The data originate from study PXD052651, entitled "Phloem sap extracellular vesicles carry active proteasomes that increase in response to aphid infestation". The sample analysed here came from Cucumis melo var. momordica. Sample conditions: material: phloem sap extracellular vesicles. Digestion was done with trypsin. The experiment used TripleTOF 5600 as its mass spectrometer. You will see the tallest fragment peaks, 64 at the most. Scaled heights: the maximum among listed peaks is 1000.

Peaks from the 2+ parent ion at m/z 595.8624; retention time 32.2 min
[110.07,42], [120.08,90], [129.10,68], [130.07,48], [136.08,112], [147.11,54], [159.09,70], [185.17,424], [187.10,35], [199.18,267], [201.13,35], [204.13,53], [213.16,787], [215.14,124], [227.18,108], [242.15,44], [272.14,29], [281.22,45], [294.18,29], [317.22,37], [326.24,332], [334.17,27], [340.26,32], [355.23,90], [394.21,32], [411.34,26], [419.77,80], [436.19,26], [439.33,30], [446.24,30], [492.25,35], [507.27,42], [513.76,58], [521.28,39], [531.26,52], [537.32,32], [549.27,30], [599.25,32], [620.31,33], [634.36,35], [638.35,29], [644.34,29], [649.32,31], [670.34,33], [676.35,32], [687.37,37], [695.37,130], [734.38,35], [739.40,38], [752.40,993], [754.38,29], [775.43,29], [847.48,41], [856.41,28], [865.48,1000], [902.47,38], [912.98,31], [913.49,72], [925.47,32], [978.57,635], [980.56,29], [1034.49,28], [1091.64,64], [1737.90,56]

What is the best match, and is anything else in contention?
VLIIGGTGYIGK
ID confidence: 98%

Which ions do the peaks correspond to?
m/z 129.10: y1-H2O
m/z 136.08: imm(Y)
m/z 147.11: y1
m/z 185.17: a2
m/z 199.18: int LI-CO
m/z 204.13: y2
m/z 213.16: b2
m/z 227.18: int LI
m/z 317.22: y3
m/z 326.24: b3
m/z 340.26: int LII
m/z 439.33: b4
m/z 638.35: y6
m/z 695.37: y7
m/z 734.38: y8-H2O
m/z 752.40: y8
m/z 865.48: y9
m/z 978.57: y10
m/z 1091.64: y11